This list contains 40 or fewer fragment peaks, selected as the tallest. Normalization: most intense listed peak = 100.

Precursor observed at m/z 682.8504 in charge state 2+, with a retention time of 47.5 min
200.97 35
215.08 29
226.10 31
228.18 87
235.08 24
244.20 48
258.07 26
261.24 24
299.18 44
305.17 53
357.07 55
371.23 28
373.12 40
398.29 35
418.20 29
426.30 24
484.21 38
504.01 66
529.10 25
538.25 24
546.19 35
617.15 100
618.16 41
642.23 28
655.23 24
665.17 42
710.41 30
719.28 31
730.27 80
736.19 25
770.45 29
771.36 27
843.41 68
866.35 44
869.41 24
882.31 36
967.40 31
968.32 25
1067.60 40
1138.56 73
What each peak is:
- y3 +TGK, 305.17
- y4 +L, 418.20
- y5 +Q, 546.19
- y6 +A, 617.15
- y7 +L, 730.27
- y8 +L, 843.41
- b2 +EN, 244.20
- y5-NH3, 529.10
- b2-H2O, 226.10
- b3-H2O, 357.07
- b4-H2O, 504.01
- y6 isotope, 618.16
Matches:
* ENMM[Oxidation]LLAQLTGK | 65%
* ENM[Oxidation]MLLAQLTGK | 30%
The peaks do not settle the modification site.
Protein: Iron-uptake system-binding protein (feuA, P40409); Protein positions: 151-162

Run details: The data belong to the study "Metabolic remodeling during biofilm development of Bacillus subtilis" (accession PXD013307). Sampled organism(s): Bacillus subtilis subsp. subtilis NCIB 3610 = ATCC 6051 = DSM 10. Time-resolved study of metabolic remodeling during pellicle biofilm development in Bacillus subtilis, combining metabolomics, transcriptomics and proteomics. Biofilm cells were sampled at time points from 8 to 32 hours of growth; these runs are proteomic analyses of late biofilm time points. Sample details: strain: NCIB 3610; material: pellicle biofilm cells; time: 28 h. The digestion used trypsin. Fragmentation | HCD. Fragment m/z values are accurate only to about 0.5.